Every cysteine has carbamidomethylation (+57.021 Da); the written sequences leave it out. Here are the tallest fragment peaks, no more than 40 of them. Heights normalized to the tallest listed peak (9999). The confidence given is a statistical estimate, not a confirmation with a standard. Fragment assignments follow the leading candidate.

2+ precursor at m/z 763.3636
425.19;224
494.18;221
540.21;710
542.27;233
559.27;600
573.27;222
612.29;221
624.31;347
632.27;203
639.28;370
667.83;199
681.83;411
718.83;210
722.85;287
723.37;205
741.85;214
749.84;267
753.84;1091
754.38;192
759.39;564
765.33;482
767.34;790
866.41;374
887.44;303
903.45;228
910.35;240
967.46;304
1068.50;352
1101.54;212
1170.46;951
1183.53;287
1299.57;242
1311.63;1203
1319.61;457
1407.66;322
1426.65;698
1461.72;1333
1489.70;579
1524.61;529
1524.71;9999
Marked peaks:
- y3 +MM(ox)K, 425.19
- y4 +D, 540.21
- y5 +V, 639.28
- y6 +Q, 767.34
- y7 +V, 866.41
- y8 +T, 967.46
- y9 +T, 1068.50
- y10 +D, 1183.53
- y11 +K, 1311.63
- y12 +D, 1426.65
- b5, 559.27
- b7 +TV, 759.39
- b8 +Q, 887.44
- b10 +VD, 1101.54
- b10-H2O²⁺, 542.27
Call: VDKDTTVQVDMM(ox)K
Posterior probability: 0.50
Competing matches: VDKDTTVQVDM(ox)MK - 0.50

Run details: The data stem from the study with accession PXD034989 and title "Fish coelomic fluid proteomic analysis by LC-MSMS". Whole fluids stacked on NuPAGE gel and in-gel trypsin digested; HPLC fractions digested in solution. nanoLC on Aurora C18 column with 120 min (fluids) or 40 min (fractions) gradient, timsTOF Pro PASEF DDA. Proteins were subjected to digestion with trypsin. The spectra were recorded on timsTOF Pro.